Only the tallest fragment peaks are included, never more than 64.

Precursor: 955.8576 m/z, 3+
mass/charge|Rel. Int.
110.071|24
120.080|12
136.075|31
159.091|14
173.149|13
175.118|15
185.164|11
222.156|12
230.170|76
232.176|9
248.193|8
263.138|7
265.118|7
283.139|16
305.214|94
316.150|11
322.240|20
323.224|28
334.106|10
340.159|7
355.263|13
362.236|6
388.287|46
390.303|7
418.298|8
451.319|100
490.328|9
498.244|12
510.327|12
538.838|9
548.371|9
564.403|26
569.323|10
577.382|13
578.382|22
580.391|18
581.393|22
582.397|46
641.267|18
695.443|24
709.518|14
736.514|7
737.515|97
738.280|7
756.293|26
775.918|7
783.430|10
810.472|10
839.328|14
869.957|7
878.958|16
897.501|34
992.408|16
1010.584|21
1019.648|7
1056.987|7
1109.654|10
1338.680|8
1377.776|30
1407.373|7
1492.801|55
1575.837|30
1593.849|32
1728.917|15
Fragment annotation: 451.319 -> y1 +K(tmtpro), 564.403 -> y2 +L, 695.443 -> y3 +M, 810.472 -> y4 +D, 897.501 -> y5 +S, 1010.584 -> y6 +L, 1109.654 -> y7 +V, 737.515 -> b1 +(tmtpro)-K(tmtpro), 1019.648 -> b4 +PGQ, 510.327 -> b4++, 538.838 -> b5++ +G, 1377.776 -> b7 +WD, 1492.801 -> b8 +D, 1593.849 -> b9 +T, 878.958 -> b10++ +Y, 1575.837 -> b9-H2O, 869.957 -> b10-H2O++, 709.518 -> a1, 263.138 -> internal YV, 265.118 -> internal TY, 283.139 -> internal PGQ, 316.150 -> internal LSD, 334.106 -> internal SDM, 340.159 -> internal PGQG, 641.267 -> internal PGQGWD, 136.075 -> imm Y, 159.091 -> imm W, 305.214 -> tag ion
Peptide matches:
* (tmtpro)-K(tmtpro)PGQGWDDTYVLSDMLK(tmtpro), 99%
Calculated monoisotopic mass: 2864.5564 Da | Precursor mass error: -1.9 ppm | Intensity explained: 56% | Bond coverage: 13 of 16 | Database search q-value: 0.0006 | Source protein: eEF1A lysine and N-terminal methyltransferase (Mettl13, Q91YR5) | Taxon: Mus musculus | Residues whose order the peaks leave open: P2-Q4, W6-D7

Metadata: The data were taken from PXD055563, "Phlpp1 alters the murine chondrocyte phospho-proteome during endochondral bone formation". Taxon: Mus musculus. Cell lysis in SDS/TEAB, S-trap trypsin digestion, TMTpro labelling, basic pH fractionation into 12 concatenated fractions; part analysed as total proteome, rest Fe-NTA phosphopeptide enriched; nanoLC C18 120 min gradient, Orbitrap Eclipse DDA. The sample: material: chondrocytes; extract: total protein (unenriched); fraction: 10. The proteins had been digested by trypsin.